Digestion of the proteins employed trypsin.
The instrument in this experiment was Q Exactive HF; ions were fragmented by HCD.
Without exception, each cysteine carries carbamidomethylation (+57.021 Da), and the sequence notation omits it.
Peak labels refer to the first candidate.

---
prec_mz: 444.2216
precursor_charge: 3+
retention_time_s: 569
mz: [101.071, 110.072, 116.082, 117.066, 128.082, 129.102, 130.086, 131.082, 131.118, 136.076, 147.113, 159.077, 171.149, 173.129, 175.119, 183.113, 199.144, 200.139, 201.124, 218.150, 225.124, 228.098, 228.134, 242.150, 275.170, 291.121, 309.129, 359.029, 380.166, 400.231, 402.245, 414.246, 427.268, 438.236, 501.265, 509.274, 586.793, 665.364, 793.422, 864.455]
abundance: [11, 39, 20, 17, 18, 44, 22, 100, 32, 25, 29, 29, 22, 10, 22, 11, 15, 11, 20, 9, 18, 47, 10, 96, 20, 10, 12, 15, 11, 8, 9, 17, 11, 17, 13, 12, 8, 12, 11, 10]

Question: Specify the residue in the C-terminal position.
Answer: Lysine (K).

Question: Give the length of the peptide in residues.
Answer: A total of 14 residues.

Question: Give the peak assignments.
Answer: {"y1": 147.113, "y2": 218.150, "y3": 275.170, "y4": 438.236, "y5": 509.274, "y7": 665.364, "y8": 793.422, "y9": 864.455, "y10^2": 501.265, "y12^2": 586.793, "b2": 159.077, "y1-18": 129.102, "y1-17": 130.086, "y2-18": 200.139, "y2-17": 201.124, "a2": 131.082, "int(GVA)": 228.134, "int(GNH)": 309.129, "int(AGNH)": 380.166, "imm(Q)": 101.071, "imm(H)": 110.072, "imm(Y)": 136.076}

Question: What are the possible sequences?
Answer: SAGNHAQGVAYGAK (prob. 99%)

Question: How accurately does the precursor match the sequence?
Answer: Calculation gives m/z 444.2215, hence an error of +0.3 ppm.

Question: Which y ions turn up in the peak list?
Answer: y1, y2, y3, y4, y5, y7, y8, y9, y10 and y12.

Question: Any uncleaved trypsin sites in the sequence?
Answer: Zero.

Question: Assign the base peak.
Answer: The m/z 131.082 peak is a2, meaning the first 2 residues (SA), charge 1+, minus CO.